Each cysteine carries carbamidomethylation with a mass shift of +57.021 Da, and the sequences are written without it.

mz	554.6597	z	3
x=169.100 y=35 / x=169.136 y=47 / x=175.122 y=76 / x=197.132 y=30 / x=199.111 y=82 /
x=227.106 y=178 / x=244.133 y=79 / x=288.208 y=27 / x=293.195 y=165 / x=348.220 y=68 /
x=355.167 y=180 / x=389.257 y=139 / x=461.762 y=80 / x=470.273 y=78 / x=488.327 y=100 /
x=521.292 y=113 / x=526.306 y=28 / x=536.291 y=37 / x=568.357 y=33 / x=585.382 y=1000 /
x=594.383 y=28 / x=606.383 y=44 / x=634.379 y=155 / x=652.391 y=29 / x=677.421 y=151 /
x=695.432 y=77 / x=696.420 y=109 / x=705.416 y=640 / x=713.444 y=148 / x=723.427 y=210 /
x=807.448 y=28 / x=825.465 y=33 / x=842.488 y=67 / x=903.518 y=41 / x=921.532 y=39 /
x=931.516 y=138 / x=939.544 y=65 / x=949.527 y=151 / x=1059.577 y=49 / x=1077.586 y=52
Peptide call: (ac)-IAVRGLAPEQPVTLR (firm, 99%)
Modifications: acetylation on the N-terminus | Explained intensity: 59% | Cleavages seen: 8 of 14 | Observed mass: 1660.957 Da
Ions assigned: y5 585.382, PEQ internal 355.167, PE internal 227.106, y5 2+ 293.195, y6 713.444, y3 389.257, y6-NH3 696.420, y4 488.327, PE-CO internal 199.111, y8-NH3 2+ 461.762, y8 2+ 470.273, y6-H2O 695.432, y1 175.122, y6-H2O 2+ 348.220, y7 842.488, y8 939.544, PV-CO internal 169.136, y8-H2O 921.532, AP internal 169.100, y5-NH3 568.357, y7-NH3 825.465, PV internal 197.132, y2 288.208

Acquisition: Sample source (organism): Homo sapiens. Digested with trypsin. Fragmentation = HCD.